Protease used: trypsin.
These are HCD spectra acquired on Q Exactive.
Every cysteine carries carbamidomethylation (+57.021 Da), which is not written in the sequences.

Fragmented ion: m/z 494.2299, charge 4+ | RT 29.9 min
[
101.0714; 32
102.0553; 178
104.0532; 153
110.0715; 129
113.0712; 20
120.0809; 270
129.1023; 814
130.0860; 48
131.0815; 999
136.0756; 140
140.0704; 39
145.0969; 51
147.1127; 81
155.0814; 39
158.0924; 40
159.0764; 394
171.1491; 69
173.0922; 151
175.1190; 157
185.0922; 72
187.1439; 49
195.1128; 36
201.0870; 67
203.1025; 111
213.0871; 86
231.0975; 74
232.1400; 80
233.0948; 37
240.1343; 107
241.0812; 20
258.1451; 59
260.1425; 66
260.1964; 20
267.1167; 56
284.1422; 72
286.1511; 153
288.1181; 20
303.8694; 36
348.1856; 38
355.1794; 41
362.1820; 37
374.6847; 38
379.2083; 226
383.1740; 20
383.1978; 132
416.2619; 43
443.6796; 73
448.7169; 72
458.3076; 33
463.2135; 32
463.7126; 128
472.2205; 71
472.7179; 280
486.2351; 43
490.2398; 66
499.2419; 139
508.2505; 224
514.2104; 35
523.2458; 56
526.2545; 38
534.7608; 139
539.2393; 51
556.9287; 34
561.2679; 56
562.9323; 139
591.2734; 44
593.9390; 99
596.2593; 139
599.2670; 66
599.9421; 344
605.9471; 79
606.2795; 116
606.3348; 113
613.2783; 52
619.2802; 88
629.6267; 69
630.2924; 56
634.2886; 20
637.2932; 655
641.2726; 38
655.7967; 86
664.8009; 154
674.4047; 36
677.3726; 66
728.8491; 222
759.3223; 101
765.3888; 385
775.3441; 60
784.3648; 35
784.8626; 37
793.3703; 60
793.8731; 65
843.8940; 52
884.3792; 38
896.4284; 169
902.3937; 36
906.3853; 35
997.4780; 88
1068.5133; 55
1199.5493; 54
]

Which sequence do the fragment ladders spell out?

For the precursor at m/z 494.2299 in charge state 4+, the neutral mass is 1972.890 Da.

The y-ion series, read from the C-terminus, with a start of 19.018 (water plus a proton):
y1 175.1190: +156.1012 = R
y2 232.1400: +57.0210 = G
y3 379.2083: +147.0683 = F
y4 508.2505: +129.0422 = E
y5 637.2932: +129.0427 = E
y6 765.3888: +128.0956 = K
y7 896.4284: +131.0396 = M
y8 997.4780: +101.0496 = T
y9 1068.5133: +71.0353 = A
y10 1199.5493: +131.0360 = M
The last y ion falls 774.35 short of MH+, which corresponds to an open gap

Reading the b ions from the N-terminus, with a proton (1.007) as the start:
b2 159.0764: +158.0691 = a gap that could be A + S, or G + T
b3 288.1181: +129.0417 = E
b? 775.3441: +487.2260 = an open gap
b? 906.3853: +131.0412 = M

These singly charged ions give only part of the sequence: (158.0691 Da)E(487.2260 Da)MATMKEEFGR.

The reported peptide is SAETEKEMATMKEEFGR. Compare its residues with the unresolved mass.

Gap 158.0691 -> SA (158.069)
Gap 487.2260 -> TEKE (487.228)
Calculated mass 1972.887 Da; observed 1972.890 Da.

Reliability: 99%
Interpreted peaks:
- 102.06: immonium E
- 104.05: immonium M
- 120.08: immonium F
- 131.08: a2
- 145.10: int(AT-28)
- 155.08: int(AT-18)
- 158.09: y1-17
- 159.08: b2
- 173.09: int(AT)
- 175.12: y1
- 201.09: int(AE)
- 203.10: int(ET-28)
- 213.09: int(ET-18)
- 231.10: int(ET)
- 232.14: y2
- 233.09: int(TM)
- 240.13: int(EK-18)
- 258.15: int(EK)
- 260.14: int(MK)
- 288.12: b3
- 362.18: y3-17
- 374.68: y6-17^2
- 379.21: y3
- 383.20: y6^2
- 448.72: y7^2
- 486.24: y12^3
- 490.24: y4-18
- 499.24: y8^2
- 508.25: y4
- 534.76: y9^2
- 562.93: y14^3
- 591.27: y10-18^2
- 596.26: b11-18^2
- 605.95: y15^3
- 606.28: y15^3 M+1
- 619.28: y5-18
- 629.63: y16^3
- 637.29: y5
- 655.80: y11-18^2
- 664.80: y11^2
- 728.85: y12^2
- 765.39: y6
- 775.34: b7
- 784.36: y13-18^2
- 784.86: y13-17^2
- 793.37: y13^2
- 793.87: y13^2 M+1
- 843.89: y14^2
- 896.43: y7
- 906.39: b8
- 997.48: y8
- 1068.51: y9
- 1199.55: y10